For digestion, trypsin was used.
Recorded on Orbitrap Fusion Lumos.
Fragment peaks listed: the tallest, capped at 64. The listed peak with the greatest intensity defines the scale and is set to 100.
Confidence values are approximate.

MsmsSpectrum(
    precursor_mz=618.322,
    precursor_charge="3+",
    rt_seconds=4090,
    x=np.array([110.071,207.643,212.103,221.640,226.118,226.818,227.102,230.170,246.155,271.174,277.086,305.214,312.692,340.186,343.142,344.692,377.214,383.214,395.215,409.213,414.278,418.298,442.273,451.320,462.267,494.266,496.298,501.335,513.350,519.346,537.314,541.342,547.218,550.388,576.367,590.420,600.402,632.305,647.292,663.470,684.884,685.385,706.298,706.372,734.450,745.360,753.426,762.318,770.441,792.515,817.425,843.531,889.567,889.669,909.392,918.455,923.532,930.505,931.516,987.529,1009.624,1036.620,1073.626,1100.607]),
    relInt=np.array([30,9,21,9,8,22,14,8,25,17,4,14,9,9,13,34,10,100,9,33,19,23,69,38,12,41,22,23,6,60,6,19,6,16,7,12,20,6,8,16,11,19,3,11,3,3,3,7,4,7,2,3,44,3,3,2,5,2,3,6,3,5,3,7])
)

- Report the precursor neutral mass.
  The m/z less the proton mass (1.00728), all multiplied by 3, is 1851.944 Da.

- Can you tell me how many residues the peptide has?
  14 residues in total.

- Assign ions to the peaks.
  110.071 is imm(H); 226.118 is internal PAG; 246.155 is y2; 305.214 is intact tag; 383.214 is y3; 418.298 is b1; 496.298 is y4; 501.335 is b2-H2O; 519.346 is b2; 590.420 is a3; 600.402 is b3-H2O; 647.292 is y5; 762.318 is y6; 843.531 is b6; 909.392 is y7; 1073.626 is b8-H2O

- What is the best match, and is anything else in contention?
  {"(tmtpro)-ITVPAGTFDC(triox)IHAR": "strong"}

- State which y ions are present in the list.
  y2, y3, y4, y5, y6 and y7.